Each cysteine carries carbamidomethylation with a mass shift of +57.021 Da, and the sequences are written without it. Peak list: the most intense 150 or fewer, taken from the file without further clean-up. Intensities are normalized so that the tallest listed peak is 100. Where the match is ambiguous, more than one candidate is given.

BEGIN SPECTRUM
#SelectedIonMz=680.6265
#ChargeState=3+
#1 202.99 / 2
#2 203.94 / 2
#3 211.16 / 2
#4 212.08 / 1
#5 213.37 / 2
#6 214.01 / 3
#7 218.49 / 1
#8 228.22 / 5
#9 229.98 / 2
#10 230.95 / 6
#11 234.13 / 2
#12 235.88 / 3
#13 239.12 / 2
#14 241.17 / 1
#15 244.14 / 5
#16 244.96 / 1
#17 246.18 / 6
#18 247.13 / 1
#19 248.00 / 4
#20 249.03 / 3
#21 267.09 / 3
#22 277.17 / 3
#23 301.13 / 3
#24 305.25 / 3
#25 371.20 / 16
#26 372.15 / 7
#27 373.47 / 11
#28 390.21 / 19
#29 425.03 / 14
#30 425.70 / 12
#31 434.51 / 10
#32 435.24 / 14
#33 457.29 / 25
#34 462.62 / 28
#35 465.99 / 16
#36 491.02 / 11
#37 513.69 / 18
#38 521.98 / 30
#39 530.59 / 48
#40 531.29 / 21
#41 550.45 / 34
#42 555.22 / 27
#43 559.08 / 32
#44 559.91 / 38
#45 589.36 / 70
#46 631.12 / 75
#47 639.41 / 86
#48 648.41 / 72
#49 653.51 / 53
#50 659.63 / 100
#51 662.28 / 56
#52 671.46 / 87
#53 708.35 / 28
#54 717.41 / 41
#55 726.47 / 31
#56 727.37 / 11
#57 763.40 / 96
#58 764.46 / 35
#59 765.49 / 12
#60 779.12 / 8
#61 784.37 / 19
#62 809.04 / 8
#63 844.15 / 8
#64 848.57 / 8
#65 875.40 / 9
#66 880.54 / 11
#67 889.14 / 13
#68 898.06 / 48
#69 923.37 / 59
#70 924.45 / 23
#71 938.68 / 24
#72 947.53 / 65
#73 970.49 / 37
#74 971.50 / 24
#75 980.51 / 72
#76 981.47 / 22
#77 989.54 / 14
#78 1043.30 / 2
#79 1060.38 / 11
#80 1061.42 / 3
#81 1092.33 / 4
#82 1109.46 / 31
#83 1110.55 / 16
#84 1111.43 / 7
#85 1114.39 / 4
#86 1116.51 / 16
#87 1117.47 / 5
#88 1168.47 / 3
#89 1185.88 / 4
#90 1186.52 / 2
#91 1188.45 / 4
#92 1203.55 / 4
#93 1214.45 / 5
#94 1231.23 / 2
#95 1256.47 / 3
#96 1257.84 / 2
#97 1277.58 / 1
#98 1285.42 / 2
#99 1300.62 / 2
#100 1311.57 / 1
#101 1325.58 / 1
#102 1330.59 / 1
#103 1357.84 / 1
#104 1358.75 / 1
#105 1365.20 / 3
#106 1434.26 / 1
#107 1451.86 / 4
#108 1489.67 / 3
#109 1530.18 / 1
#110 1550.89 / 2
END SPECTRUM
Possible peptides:
  AM[+31.9898]HQAQTMEGCSSPM[+15.9949]VVK [likely]
  AMHQAQTM[+31.9898]EGCSSPM[+15.9949]VVK [unlikely]
  AM[+31.9898]HQAQTMEGCSSP[+15.9949]MVVK [unlikely]
From protein: CUGBP Elav-like family member 1 (CELF1, Q92879)
Protein's organism: Homo sapiens
Measured neutral mass: 2038.858 Da
Annotated peaks for the leading candidate: y2-H2O (228.22) | y2 (246.18) | b3 (372.15) | y9 2+ (491.02) | b9-H2O 2+ (521.98) | b9 2+ (530.59) | b10-H2O 2+ (550.45) | y10 2+ (555.22) | b10 2+ (559.08) | y5 (589.36) | b11 2+ (639.41) | y12 2+ (671.46) | b13-H2O 2+ (717.41) | b13 2+ (726.47) | y7 (763.40) | y7 13C (764.46) | b15 2+ (848.57) | b16 2+ (898.06) | y8 (923.37) | y8 13C (924.45) | b17 2+ (947.53) | y9 (980.51) | y9 13C (981.47) | b9 (1060.38) | b9 13C (1061.42) | y10 (1109.46) | y10 13C (1110.55) | b10 (1117.47)

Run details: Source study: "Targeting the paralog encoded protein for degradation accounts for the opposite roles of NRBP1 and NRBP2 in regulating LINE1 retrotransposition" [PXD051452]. Species: Homo sapiens. Recorded for this sample: strain: MCF-7; material: cells; extract: immunoprecipitate, in-gel trypsin digest. For digestion, trypsin was used. The fragment scans are low resolution (about ±0.5 m/z).